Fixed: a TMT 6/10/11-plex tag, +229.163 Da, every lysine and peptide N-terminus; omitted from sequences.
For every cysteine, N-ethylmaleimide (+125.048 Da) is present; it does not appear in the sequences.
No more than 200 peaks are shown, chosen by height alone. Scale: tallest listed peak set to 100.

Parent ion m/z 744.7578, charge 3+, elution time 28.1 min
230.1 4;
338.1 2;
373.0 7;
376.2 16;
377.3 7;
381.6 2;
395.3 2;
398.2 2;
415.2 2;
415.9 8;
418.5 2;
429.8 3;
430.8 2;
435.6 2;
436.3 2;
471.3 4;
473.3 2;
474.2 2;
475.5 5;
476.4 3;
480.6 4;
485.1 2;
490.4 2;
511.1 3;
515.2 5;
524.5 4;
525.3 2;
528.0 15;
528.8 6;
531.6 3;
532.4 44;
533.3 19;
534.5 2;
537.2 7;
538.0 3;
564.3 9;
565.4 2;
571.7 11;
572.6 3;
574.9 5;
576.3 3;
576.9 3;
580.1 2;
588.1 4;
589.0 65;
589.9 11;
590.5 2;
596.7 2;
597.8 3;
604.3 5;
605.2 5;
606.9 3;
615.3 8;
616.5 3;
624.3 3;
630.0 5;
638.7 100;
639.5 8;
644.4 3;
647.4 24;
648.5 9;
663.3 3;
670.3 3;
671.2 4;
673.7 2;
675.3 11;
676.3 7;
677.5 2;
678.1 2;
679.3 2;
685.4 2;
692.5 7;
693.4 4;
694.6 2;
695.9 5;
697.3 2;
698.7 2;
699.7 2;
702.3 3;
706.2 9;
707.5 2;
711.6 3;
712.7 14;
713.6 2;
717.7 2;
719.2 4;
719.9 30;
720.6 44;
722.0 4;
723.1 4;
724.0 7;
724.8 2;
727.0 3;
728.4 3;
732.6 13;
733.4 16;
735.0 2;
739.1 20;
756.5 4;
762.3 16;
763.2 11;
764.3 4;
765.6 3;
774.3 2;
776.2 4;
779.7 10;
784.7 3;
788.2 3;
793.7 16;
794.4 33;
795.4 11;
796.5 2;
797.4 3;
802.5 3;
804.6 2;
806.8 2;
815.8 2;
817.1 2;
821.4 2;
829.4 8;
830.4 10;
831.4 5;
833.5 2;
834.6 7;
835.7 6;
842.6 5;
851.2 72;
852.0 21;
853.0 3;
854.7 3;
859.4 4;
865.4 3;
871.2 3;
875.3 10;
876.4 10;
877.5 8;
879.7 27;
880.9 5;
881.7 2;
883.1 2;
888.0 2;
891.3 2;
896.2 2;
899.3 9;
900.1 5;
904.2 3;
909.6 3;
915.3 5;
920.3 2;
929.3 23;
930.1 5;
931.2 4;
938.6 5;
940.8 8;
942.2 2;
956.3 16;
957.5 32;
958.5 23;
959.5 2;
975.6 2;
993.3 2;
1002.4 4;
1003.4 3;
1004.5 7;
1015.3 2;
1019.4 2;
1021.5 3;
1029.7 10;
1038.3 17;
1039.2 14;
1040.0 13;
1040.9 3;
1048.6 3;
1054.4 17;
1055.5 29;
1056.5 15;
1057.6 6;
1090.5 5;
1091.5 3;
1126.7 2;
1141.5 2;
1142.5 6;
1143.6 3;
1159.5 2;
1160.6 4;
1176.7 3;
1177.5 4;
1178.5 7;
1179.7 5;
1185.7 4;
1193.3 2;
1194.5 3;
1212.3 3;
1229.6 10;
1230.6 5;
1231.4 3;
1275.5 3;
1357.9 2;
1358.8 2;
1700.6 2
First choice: KASNTSEVYFDGVK (0.99)
Molecular formula: C92[13C]12H165N20[15N]3O30; Mass error: +4.9 ppm; Bond coverage: 9 of 13; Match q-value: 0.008; Protein match: Very long-chain specific acyl-CoA dehydrogenase, mitochondrial (Acadvl, P50544); Position in protein: 304-317; Peptide ends: one end was not made by the enzyme; Stretches of unproven order: K1-N4, T5-S6
Peak assignments:
m/z 376.2: y1
m/z 532.4: y3
m/z 533.3: y3 isotope
m/z 589.0: b7++
m/z 638.7: b8++
m/z 647.4: y4
m/z 648.5: y4 isotope
m/z 719.9: b9++
m/z 739.1: precursor-H2O+++
m/z 793.7: b10++
m/z 794.4: y5
m/z 795.4: y5 isotope
m/z 851.2: b11++
m/z 859.4: b4
m/z 879.7: b12++
m/z 929.3: b13++
m/z 957.5: y6
m/z 958.5: y6 isotope
m/z 1176.7: b7
m/z 1185.7: y8

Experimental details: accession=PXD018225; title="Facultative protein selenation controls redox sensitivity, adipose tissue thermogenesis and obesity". Sample source (organism): Mus musculus. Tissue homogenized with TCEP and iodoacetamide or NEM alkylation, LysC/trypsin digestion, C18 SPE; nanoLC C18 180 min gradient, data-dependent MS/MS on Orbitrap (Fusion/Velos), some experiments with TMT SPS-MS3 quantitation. The proteins were cleaved with trypsin. Measured on LTQ Orbitrap Velos (CID). Fragment tolerance: 0.5 m/z.